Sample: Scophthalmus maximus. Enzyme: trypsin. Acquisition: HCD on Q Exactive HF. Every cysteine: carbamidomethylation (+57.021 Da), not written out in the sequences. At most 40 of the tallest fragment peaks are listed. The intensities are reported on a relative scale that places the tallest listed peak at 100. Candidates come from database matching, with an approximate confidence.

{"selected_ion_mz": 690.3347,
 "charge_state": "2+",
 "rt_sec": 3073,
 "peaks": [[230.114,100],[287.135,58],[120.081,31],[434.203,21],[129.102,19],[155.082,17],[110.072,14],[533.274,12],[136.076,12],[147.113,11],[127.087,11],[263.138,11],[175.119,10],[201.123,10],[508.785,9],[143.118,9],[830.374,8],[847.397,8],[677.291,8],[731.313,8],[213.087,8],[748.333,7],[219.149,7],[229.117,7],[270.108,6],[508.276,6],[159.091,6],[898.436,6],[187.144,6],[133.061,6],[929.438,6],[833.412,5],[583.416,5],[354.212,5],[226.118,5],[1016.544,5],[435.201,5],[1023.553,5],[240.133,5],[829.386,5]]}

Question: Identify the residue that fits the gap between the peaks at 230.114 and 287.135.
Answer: Spacing 57.021 -> glycine (G), residue mass 57.021.

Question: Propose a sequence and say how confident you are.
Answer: M(+15.99)TNSNLAVVFGPN 99%

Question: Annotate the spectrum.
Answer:
- immonium F, 120.081
- GP-28 internal, 127.087
- y1, 133.061
- GP internal, 155.082
- y2-17, 213.087
- y2, 230.114
- y3-17, 270.108
- y3, 287.135
- y4, 434.203
- y5, 533.274
- b6, 677.291
- b7, 748.333
- b8-18, 829.386
- b8-17, 830.374
- b8, 847.397
- b9-17, 929.438